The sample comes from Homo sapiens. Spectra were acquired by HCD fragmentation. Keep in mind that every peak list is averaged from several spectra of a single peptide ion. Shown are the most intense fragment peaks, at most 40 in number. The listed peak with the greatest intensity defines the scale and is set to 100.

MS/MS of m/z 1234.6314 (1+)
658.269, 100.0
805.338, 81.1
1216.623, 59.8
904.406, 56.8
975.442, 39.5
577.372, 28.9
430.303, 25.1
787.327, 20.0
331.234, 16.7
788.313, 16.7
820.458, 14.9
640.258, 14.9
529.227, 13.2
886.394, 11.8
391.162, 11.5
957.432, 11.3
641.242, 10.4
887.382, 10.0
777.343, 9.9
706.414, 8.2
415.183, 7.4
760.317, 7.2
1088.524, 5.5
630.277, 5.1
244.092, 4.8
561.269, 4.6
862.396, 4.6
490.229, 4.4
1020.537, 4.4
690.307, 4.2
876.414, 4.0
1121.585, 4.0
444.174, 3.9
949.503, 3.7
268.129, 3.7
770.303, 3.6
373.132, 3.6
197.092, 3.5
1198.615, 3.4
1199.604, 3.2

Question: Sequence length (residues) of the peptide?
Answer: Length: 11 residues.

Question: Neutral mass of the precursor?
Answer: The calculation (m/z − 1.00728) × 1 returns 1233.624 Da.

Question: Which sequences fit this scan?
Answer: (ac)-ATAENEFVALK, 0.99

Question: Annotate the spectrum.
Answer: [(244.092, "internal EN"), (331.234, "y3+"), (373.132, "internal ENE"), (391.162, "internal NEF"), (415.183, "b4+"), (430.303, "y4+"), (444.174, "internal AENE"), (490.229, "internal NEFV"), (529.227, "b5+"), (577.372, "y5+"), (630.277, "a6+"), (640.258, "b6-H2O+"), (641.242, "b6-NH3+"), (658.269, "b6+"), (706.414, "y6+"), (777.343, "a7+"), (787.327, "b7-H2O+"), (788.313, "b7-NH3+"), (805.338, "b7+"), (820.458, "y7+"), (876.414, "a8+"), (886.394, "b8-H2O+"), (887.382, "b8-NH3+"), (904.406, "b8+"), (949.503, "y8+"), (957.432, "b9-H2O+"), (975.442, "b9+"), (1020.537, "y9+"), (1088.524, "b10+"), (1121.585, "y10+"), (1216.623, "parent-H2O+")]